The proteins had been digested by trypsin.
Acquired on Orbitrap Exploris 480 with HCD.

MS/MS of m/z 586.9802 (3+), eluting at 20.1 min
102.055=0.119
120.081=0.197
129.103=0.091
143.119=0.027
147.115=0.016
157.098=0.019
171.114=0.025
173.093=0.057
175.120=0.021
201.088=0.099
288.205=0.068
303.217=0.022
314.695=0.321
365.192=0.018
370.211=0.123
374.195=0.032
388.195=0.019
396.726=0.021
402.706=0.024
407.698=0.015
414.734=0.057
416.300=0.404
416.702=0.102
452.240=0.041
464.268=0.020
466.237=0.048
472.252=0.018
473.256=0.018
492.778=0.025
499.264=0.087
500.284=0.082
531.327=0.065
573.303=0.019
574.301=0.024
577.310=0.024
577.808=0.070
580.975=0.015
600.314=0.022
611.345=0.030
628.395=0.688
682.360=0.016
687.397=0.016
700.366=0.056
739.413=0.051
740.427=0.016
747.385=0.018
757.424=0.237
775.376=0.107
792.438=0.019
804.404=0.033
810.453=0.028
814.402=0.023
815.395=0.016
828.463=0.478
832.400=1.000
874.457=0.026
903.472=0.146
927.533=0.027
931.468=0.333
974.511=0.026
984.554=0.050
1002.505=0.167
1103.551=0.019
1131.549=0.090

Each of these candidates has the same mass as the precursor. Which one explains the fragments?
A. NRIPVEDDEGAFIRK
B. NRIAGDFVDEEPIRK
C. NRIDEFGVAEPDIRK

Candidate C: NRIDEFGVAEPDIRK. How many b and y ions does each candidate match? 3 for A, 3 for B and 21 for C.

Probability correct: 98%
Fragment assignments: 147.115 y1+; 303.217 y2+; 416.300 y3+; 531.327 y4+; 314.695 y5++; 757.424 y6+; 828.463 y7+; 414.734 y7++; 927.533 y8+; 464.268 y8++; 984.554 y9+; 492.778 y9++; 499.264 b4+; 775.376 b6+; 388.195 b6++; 832.400 b7+; 416.702 b7++; 931.468 b8+; 466.237 b8++; 1002.505 b9+; 1131.549 b10+; 129.103 y1-H2O+; 739.413 y6-H2O+; 370.211 y6-H2O++; 810.453 y7-H2O+; 407.698 b7-H2O++; 747.385 a6+; 804.404 a7+; 903.472 a8+; 974.511 a9+; 1103.551 a10+; 580.975 precursor-H2O+++; 143.119 internal-VA-CO; 157.098 internal-GV; 171.114 internal-VA; 173.093 internal-AE-CO; 201.088 internal-AE; 102.055 immonium E; 120.081 immonium F